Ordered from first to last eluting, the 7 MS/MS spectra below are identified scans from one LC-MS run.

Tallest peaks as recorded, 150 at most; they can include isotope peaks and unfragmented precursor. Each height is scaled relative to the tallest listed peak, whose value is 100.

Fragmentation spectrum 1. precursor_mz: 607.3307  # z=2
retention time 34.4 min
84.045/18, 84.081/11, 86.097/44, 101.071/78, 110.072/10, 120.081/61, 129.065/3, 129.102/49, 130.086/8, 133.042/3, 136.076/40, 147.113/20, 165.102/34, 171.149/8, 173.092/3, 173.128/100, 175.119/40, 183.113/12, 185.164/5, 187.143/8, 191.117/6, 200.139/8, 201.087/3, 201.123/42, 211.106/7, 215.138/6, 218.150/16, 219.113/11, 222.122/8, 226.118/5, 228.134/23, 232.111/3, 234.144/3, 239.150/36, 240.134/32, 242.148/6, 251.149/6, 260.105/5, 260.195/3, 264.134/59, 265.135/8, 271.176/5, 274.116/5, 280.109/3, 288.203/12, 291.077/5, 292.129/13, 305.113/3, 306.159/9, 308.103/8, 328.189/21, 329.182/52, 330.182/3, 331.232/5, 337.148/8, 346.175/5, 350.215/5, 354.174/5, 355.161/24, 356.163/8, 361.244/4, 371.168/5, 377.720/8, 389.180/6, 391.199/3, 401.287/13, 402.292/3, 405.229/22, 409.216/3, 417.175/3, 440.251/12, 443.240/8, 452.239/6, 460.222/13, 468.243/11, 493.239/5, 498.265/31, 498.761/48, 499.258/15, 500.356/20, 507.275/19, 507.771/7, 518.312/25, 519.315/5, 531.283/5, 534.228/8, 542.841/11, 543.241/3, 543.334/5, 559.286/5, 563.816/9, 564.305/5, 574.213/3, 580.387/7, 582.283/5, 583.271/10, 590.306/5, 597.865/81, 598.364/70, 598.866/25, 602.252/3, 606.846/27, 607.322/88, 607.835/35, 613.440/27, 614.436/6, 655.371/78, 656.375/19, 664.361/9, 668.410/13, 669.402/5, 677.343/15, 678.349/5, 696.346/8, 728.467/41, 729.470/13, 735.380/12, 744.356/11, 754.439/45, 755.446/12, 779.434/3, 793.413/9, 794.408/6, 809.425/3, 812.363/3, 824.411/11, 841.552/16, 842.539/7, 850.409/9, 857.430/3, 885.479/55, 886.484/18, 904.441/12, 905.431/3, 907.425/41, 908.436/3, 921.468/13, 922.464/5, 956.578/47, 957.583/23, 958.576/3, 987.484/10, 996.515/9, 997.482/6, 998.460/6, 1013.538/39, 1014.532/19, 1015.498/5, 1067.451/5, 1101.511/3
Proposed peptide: SLQMVHIVMR (confidence 99%)
Assignments:
Q-17 immonium	84.045
L/I immonium	86.097
Q immonium	101.071
H immonium	110.072
a2	173.128
y1	175.119
b2-18	183.113
b2	201.123
y2	306.159
y5^2	328.189
b3	329.182
b3 13C	330.182
y6^2	377.720
y3	405.229
y7^2	443.240
b4	460.222
y8-17^2	498.761
y8^2	507.275
y4	518.312
y4 13C	519.315
b5	559.286
y9^2	563.816
y5	655.371
y5 13C	656.375
b6	696.346
y6	754.439
y6 13C	755.446
y7	885.479
y7 13C	886.484
y8-17	996.515
y8	1013.538

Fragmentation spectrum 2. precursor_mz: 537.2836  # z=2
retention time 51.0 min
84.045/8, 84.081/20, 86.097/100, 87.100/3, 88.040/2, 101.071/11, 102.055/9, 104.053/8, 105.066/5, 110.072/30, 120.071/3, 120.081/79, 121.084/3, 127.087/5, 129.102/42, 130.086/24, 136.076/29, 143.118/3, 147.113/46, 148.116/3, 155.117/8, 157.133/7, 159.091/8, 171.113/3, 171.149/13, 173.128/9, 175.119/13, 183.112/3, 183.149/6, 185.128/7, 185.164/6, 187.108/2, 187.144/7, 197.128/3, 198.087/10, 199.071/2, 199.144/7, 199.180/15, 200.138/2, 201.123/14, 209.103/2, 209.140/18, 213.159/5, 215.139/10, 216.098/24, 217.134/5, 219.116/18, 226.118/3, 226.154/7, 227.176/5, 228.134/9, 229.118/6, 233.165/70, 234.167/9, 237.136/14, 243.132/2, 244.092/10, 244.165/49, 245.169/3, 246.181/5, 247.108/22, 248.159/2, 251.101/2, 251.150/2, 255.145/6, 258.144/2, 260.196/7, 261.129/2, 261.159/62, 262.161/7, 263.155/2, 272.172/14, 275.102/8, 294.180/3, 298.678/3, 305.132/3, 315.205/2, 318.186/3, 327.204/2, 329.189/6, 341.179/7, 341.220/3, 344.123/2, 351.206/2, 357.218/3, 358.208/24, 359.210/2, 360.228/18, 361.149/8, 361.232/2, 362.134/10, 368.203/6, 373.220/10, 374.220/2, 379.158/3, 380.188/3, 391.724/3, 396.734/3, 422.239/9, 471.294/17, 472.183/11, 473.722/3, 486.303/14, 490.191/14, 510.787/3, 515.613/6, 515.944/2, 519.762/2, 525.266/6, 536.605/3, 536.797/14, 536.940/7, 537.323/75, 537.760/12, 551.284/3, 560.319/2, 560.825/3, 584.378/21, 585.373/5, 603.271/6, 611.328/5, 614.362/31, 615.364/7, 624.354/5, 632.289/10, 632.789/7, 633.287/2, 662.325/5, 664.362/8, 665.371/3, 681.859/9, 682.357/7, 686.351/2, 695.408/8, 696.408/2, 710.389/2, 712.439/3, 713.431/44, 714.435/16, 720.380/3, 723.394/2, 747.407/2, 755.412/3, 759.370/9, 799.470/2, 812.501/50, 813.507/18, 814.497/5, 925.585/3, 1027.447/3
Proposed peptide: (pyro)-QYSQLLNPK (confidence 99%)
Assignments:
a1	84.045
K-17 immonium	84.081
L/I immonium	86.097
L/I immonium 13C	87.100
Q immonium	101.071
y1-18	129.102
y1-17	130.086
Y immonium	136.076
y1	147.113
y1 13C	148.116
y2-18	226.154
y2	244.165
y2 13C	245.169
a2	247.108
b2	275.102
y3-17	341.179
int(LLN)	341.220
b3-18	344.123
y3	358.208
y3 13C	359.210
int(YSQ-18)	361.149
b3	362.134
int(YSQ)	379.158
y7-17^2	391.724
y4	471.294
b4-18	472.183
b4	490.191
y5	584.378
b5	603.271
y6-17	695.408
y6-17 13C	696.408
y6	712.439
y7	799.470

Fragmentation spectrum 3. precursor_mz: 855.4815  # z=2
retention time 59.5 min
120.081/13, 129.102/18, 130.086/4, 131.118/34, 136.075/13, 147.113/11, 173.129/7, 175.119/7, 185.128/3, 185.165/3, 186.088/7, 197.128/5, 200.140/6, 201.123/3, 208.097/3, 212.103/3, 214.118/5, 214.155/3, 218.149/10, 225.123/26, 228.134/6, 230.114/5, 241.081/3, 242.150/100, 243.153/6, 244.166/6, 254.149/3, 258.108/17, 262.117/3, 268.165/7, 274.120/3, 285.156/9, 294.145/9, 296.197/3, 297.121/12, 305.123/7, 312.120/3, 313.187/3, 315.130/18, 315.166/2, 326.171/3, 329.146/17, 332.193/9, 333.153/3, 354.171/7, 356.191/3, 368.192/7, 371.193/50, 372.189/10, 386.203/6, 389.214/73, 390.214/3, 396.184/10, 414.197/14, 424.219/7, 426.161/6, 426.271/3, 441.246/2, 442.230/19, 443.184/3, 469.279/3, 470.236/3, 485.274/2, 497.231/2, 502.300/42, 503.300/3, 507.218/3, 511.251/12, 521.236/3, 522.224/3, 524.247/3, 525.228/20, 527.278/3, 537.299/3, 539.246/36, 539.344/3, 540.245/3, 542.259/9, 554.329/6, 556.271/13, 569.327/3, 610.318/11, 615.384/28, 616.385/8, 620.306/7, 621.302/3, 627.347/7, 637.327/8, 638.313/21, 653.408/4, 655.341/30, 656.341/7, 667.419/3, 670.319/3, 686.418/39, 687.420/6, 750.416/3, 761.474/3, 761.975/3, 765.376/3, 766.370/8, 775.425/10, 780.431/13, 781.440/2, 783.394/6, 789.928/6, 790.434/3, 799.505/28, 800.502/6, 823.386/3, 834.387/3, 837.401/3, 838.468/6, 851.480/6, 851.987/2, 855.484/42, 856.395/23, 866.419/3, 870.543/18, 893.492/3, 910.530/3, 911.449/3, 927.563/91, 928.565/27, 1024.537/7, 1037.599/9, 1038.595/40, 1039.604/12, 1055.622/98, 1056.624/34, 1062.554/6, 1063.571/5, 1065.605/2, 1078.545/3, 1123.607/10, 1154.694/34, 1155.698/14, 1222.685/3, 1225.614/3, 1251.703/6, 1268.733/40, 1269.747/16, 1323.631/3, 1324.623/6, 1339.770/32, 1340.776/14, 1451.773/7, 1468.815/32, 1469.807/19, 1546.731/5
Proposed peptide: LQEANVQGALALIGNAK (confidence 99%)
Assignments:
y1-18	129.102
y1-17	130.086
y1	147.113
int(AL)	185.128
int(AN)	186.088
y2-18	200.140
y2-17	201.123
int(NV)	214.118
a2	214.155
y2	218.149
b2-17	225.123
int(VQ)	228.134
int(QE-28)	230.114
b2	242.150
b2 13C	243.153
int(QE)	258.108
int(ANV)	285.156
int(EAN-18)	297.121
int(GALA)	313.187
int(EAN)	315.130
y3-17	315.166
int(QEA)	329.146
y3	332.193
int(VQGA)	356.191
b3	371.193
y4-17	372.189
y4	389.214
y4 13C	390.214
int(EANV)	414.197
b4-18	424.219
b4	442.230
y5-17	485.274
y5	502.300
y5 13C	503.300
b5-17	539.246
b5-17 13C	540.245
b5	556.271
y6	615.384
y6 13C	616.385
a6	627.347
b6-18	637.327
b6-17	638.313
b6	655.341
b6 13C	656.341
y7	686.418
y7 13C	687.420
b7-17	766.370
b7	783.394
y16-18^2	789.928
y16-18^2 13C	790.434
y8	799.505
y8 13C	800.502
parent^2	855.484
y9	870.543
y10-17	910.530
y10	927.563
y10 13C	928.565
b10	1024.537
y11-17	1038.595
y11-17 13C	1039.604
y11	1055.622
y11 13C	1056.624
b11-17	1078.545
y12	1154.694
y12 13C	1155.698
y13-17	1251.703
y13	1268.733
y13 13C	1269.747
y14	1339.770
y14 13C	1340.776
y15	1468.815
y15 13C	1469.807

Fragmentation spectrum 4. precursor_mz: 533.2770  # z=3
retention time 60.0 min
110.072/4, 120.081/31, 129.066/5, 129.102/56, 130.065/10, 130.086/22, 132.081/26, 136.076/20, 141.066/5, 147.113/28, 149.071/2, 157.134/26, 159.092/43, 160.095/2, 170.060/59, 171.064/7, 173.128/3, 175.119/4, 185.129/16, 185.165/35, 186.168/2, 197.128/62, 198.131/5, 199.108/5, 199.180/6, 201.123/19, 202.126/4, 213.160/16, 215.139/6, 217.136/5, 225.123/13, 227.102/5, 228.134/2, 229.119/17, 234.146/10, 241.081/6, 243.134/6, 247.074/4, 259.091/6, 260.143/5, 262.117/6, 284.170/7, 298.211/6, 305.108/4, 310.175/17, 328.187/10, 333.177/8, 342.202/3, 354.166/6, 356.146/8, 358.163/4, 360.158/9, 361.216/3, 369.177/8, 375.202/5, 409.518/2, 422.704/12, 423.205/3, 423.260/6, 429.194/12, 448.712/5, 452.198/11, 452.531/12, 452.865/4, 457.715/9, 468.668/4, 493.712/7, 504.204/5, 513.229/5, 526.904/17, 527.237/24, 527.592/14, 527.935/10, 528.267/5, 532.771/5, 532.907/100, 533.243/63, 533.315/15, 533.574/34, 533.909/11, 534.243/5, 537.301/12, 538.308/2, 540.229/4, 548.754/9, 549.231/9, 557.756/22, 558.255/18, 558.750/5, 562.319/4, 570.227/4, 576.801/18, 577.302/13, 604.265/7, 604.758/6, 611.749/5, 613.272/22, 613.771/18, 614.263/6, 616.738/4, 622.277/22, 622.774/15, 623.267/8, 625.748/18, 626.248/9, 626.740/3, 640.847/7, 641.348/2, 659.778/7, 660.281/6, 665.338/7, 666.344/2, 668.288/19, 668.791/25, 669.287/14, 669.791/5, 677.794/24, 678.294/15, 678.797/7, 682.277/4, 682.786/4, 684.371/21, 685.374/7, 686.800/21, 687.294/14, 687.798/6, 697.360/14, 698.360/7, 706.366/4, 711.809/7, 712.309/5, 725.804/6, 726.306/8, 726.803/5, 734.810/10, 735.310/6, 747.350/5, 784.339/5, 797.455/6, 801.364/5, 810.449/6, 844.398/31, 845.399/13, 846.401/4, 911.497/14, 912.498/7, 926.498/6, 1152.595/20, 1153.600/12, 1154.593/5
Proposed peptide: WMKPEELFNLYK (confidence 99%)
Assignments:
F immonium	120.081
y1-18	129.102
y1-17	130.086
Y immonium	136.076
y1	147.113
W immonium	159.092
W immonium 13C	160.095
y2	310.175
int(PEE)	356.146
int(LFN)	375.202
y3	423.260
b3-17	429.194
parent-17^3	527.592
y4	537.301
y4 13C	538.308
y9^2	576.801
y9^2 13C	577.302
y10^2	640.847
y10^2 13C	641.348
y5	684.371
y5 13C	685.374
y11-18^2	697.360
y11^2	706.366
b6-17	784.339
y6	797.455
b6	801.364
y7	926.498
y9	1152.595
y9 13C	1153.600
y9 13C2	1154.593

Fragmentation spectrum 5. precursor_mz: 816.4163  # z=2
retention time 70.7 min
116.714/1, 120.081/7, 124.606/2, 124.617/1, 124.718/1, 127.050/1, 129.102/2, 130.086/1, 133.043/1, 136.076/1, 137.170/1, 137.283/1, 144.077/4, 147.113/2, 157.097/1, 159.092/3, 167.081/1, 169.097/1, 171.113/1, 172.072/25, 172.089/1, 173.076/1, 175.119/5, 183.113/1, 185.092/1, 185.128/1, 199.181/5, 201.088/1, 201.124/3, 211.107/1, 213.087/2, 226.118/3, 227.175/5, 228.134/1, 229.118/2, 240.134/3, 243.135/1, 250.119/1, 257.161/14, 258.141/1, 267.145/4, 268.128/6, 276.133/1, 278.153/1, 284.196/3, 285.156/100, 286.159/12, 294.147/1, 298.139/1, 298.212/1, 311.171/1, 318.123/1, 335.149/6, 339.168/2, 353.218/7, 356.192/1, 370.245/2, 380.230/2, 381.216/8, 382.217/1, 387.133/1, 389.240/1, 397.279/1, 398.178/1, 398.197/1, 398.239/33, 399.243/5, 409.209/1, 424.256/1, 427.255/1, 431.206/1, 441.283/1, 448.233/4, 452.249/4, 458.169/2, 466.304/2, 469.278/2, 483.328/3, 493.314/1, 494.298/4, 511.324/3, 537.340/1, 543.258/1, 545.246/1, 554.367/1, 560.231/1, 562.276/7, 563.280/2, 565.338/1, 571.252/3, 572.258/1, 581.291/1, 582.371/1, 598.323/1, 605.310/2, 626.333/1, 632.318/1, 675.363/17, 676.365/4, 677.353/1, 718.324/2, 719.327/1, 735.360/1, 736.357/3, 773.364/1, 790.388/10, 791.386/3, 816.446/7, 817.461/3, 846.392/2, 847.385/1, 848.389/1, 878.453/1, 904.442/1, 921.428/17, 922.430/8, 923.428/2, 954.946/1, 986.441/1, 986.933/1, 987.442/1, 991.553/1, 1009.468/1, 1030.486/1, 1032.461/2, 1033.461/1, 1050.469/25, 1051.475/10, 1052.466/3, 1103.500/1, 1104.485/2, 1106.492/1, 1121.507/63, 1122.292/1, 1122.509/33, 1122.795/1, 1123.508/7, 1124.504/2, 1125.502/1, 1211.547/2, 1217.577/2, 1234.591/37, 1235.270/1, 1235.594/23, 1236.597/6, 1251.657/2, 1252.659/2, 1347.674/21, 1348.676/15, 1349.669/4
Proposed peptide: NGLLIAEMDLNLC(cam)R (confidence 99%)
Assignments:
C(cam) immonium	133.043
a2	144.077
int(GL)	171.113
b2	172.072
b2 13C	173.076
y1	175.119
int(IA)	185.128
int(LL-28)	199.181
int(AE)	201.088
int(DL-28)	201.124
int(LL)	227.175
int(LN)	228.134
int(DL)	229.118
a3	257.161
b3-18	267.145
b3-17	268.128
int(GLL)	284.196
b3	285.156
b3 13C	286.159
int(LIA)	298.212
y2-17	318.123
y2	335.149
a4	370.245
b4-18	380.230
b4-17	381.216
b4-17 13C	382.217
int(GLLI)	397.279
b4	398.239
b4 13C	399.243
int(LIAE)	427.255
y3-17	431.206
y3	448.233
a5	483.328
b5-18	493.314
b5-17	494.298
b5	511.324
y4-17	545.246
y4	562.276
y4 13C	563.280
b6-17	565.338
y5	675.363
y5 13C	676.365
y6-17	773.364
y6	790.388
y6 13C	791.386
y7	921.428
y7 13C	922.430
y7 13C2	923.428
y8-18	1032.461
y8-18 13C	1033.461
y8	1050.469
y8 13C	1051.475
y9-18	1103.500
y9-17	1104.485
y9	1121.507
y9 13C	1122.509
y9 13C2	1123.508
y9 13C3	1124.504
y10	1234.591
y10 13C	1235.594
y10 13C2	1236.597
y11	1347.674
y11 13C	1348.676
y11 13C2	1349.669

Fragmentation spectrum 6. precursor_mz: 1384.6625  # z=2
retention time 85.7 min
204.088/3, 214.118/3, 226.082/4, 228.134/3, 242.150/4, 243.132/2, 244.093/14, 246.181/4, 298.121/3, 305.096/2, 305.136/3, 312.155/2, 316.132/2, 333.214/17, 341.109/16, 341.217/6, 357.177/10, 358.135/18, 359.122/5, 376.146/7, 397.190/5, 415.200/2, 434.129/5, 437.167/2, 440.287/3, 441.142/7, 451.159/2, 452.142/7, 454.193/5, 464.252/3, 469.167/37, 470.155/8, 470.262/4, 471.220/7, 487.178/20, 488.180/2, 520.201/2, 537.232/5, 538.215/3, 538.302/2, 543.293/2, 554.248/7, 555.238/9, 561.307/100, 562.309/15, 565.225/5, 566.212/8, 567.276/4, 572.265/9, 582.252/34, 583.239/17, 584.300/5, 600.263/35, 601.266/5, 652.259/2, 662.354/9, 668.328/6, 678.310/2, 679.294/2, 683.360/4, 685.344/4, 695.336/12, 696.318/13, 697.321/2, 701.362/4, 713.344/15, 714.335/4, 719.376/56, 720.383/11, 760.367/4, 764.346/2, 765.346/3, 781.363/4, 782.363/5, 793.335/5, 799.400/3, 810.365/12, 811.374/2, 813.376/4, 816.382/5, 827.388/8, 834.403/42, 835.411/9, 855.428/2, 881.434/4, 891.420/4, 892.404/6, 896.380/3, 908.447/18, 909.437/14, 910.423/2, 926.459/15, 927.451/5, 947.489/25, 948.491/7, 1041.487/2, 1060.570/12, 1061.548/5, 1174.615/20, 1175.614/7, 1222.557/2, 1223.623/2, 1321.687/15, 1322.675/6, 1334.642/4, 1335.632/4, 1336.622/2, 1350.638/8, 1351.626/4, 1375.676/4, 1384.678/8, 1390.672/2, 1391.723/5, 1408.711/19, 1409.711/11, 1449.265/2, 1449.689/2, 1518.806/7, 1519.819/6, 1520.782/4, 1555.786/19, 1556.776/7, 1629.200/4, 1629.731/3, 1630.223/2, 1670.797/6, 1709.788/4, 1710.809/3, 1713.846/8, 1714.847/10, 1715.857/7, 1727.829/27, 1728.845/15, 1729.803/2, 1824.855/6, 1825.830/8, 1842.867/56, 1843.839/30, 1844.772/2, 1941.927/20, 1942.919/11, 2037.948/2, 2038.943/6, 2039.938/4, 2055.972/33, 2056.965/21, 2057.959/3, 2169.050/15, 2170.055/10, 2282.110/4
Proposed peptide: ENDQLLNVDGDFSFNLLDGTPMSVK (confidence 99%)
Assignments:
int(NV)	214.118
b2-18	226.082
int(LN)	228.134
int(QL)	242.150
b2	244.093
y2	246.181
int(PMS-18)	298.121
int(PMS)	316.132
y3	333.214
b3-18	341.109
int(LLN)	341.217
int(DQL)	357.177
int(NDQ)	358.135
b3	359.122
int(PMSV)	415.200
int(LLNV)	440.287
y4	464.252
b4-18	469.167
b4-17	470.155
int(DQLL)	470.262
int(NDQL)	471.220
b4	487.178
b4 13C	488.180
y5-18	543.293
y5	561.307
y5 13C	562.309
a5	572.265
b5-18	582.252
b5-17	583.239
b5	600.263
b5 13C	601.266
y6	662.354
b6-18	695.336
b6-17	696.318
b6-17 13C	697.321
y7-18	701.362
b6	713.344
y7	719.376
y7 13C	720.383
b7-17	810.365
b7-17 13C	811.374
b7	827.388
y8	834.403
y8 13C	835.411
b8-18	908.447
b8-17	909.437
b8	926.459
y9	947.489
y9 13C	948.491
b9	1041.487
y10	1060.570
y11	1174.615
y11 13C	1175.614
y12	1321.687
y13	1408.711
y13 13C	1409.711
y14	1555.786
y14 13C	1556.776
y15	1670.797
y16	1727.829
y16 13C	1728.845
y17-18	1824.855
y17-17	1825.830
y17	1842.867
y18	1941.927
y18 13C	1942.919
y19-18	2037.948
y19-17	2038.943
y19-17 13C	2039.938
y19	2055.972
y19 13C	2056.965
y19 13C2	2057.959
y20	2169.050
y20 13C	2170.055

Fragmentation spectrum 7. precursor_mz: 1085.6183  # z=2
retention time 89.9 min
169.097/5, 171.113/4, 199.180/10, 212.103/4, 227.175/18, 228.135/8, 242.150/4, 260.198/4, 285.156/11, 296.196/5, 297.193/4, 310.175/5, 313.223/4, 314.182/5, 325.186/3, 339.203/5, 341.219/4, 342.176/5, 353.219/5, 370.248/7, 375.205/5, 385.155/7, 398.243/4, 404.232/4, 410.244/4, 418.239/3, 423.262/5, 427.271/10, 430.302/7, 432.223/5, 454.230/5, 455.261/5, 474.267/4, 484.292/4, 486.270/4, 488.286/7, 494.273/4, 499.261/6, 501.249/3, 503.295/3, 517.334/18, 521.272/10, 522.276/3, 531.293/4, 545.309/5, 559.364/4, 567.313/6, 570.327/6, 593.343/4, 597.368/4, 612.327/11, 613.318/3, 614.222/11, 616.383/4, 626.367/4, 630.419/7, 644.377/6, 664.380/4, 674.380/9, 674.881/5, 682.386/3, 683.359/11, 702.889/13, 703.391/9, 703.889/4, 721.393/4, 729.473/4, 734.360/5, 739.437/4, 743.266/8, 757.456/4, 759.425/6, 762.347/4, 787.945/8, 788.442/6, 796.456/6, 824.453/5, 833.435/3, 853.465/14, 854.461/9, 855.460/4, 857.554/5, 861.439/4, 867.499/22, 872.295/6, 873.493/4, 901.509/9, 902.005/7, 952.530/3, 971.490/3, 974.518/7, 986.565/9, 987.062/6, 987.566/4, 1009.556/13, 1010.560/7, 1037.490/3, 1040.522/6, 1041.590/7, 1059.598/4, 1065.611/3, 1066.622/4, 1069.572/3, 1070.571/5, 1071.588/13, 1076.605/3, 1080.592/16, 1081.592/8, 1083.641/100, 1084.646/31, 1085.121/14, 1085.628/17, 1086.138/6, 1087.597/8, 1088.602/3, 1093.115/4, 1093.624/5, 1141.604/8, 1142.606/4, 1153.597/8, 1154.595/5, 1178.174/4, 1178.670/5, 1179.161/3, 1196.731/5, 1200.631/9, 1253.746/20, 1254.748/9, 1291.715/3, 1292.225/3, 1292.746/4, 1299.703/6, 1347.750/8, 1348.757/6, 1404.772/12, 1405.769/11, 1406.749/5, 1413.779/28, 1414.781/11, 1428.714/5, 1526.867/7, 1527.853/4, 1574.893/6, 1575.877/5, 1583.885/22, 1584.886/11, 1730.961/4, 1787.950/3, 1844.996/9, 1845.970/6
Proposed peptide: LLVGGFGLC(cam)GIPENLISGLLK (confidence 99%)
Assignments:
a2	199.180
b2	227.175
y2	260.198
int(NLI)	341.219
int(GFGL)	375.205
y4	430.302
int(IPEN)	454.230
y5	517.334
int(PENLI)	567.313
a7	616.383
b7-18	626.367
y6	630.419
b7	644.377
b8	757.456
y8	857.554
b10	974.518
a11	1059.598
y10-17	1066.622
parent-18^2	1076.605
y10	1083.641
y10 13C	1084.646
b11	1087.597
b11 13C	1088.602
y11	1196.731
y12	1253.746
y12 13C	1254.748
y13	1413.779
y13 13C	1414.781
y14	1526.867
y15	1583.885
y15 13C	1584.886
y16	1730.961
y18	1844.996

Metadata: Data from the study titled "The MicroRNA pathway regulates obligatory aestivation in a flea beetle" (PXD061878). Species of origin: Psylliodes chrysocephalus. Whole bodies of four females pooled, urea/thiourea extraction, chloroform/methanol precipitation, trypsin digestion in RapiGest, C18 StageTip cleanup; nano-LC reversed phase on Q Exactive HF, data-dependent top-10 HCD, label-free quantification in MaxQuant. The sample: material: whole body, adult females (pool of 4). Digest: trypsin. Fragment ions were generated by HCD.